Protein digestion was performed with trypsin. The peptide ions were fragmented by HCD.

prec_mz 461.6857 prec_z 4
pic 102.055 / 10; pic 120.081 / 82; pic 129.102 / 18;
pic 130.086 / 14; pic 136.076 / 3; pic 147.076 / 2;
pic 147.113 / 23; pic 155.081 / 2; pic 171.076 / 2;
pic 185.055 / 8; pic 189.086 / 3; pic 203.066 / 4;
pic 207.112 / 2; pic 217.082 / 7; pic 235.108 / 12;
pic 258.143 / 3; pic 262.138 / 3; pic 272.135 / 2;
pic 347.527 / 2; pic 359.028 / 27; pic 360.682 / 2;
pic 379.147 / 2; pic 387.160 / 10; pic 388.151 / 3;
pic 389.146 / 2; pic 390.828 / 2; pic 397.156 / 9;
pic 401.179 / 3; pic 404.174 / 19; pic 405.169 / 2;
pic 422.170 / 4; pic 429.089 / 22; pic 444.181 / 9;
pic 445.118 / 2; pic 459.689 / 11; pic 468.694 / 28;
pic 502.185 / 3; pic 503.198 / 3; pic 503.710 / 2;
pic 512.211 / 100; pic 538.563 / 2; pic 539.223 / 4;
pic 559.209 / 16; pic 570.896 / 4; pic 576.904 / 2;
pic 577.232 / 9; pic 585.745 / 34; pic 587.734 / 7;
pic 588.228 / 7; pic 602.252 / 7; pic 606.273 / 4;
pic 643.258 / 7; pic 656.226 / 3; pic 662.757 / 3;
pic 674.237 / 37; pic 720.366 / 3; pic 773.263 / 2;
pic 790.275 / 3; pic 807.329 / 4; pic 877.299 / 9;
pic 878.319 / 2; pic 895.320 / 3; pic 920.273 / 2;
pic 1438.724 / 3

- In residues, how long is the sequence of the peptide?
  Peptide length = 15 residues.

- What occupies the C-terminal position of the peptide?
  It is lysine (K).

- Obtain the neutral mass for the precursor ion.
  Using (m/z − 1.00728) × 4, the mass is 1842.714 Da.

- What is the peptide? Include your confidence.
  DDRN[Deamidated]GDFSENRDC[Carbamidomethyl]DK, probability 99%

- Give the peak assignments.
  102.055 -> imm. E | 120.081 -> imm. F | 129.102 -> y1-H2O | 130.086 -> y1-NH3 | 147.113 -> y1 | 189.086 -> internal-SE-CO | 203.066 -> a2 | 207.112 -> internal-FS-CO | 217.082 -> internal-SE | 235.108 -> internal-FS | 262.138 -> y2 | 272.135 -> internal-DR | 387.160 -> b3 | 390.828 -> y9 3+ | 404.174 -> y6 2+ | 422.170 -> y3 | 444.181 -> internal-DRN[Deamidated]G | 459.689 -> y7-H2O 2+ | 468.694 -> y7 2+ | 502.185 -> b4 | 512.211 -> y8 2+ | 538.563 -> y13 3+ | 559.209 -> b5 | 576.904 -> y14 3+ | 577.232 -> y9-NH3 2+ | 585.745 -> y9 2+ | 643.258 -> y10 2+ | 656.226 -> b6-H2O | 662.757 -> y11-H2O 2+ | 674.237 -> b6

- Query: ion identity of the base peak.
  Ion: y8 2+. m/z: 512.211. Corresponds to the last 8 residues (SENRDCDK), charge 2+.